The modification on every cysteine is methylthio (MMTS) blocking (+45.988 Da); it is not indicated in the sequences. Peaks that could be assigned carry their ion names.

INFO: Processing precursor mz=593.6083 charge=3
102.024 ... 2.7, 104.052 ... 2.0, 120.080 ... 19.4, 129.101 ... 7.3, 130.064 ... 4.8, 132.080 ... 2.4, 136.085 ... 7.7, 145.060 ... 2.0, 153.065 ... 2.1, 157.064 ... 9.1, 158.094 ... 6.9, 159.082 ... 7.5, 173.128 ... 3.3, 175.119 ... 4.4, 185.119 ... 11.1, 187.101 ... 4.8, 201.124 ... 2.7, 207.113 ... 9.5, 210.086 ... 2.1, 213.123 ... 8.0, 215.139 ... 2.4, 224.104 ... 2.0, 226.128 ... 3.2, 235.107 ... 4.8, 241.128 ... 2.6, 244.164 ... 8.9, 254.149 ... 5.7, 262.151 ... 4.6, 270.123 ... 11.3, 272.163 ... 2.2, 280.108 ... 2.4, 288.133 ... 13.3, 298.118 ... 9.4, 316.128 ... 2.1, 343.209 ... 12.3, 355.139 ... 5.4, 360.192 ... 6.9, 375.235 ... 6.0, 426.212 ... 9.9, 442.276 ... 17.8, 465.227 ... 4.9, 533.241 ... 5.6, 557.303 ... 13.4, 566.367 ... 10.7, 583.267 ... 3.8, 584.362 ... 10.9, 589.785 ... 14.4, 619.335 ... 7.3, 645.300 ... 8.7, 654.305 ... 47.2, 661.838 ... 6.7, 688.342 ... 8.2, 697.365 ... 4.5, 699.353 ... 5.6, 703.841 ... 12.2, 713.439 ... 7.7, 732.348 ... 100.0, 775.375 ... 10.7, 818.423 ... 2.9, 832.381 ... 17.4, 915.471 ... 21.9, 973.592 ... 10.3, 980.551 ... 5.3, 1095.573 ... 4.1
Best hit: unassigned

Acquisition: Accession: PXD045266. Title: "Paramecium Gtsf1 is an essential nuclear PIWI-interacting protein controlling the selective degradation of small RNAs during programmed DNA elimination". The sample derives from Paramecium triaurelia. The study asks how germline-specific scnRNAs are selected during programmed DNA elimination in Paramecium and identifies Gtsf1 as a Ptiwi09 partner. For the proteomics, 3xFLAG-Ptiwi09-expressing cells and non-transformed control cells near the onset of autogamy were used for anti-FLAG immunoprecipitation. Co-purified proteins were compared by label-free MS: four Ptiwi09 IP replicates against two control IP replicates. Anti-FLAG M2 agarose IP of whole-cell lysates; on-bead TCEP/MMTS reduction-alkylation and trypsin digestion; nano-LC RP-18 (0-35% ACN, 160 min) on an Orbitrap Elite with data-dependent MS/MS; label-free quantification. Experimental condition: strain: 51; material: whole cells; time: about 1.5 h before onset of autogamy; extract: anti-FLAG immunoprecipitation. The protease here was trypsin. Mass spectrometer used: LTQ Orbitrap Elite.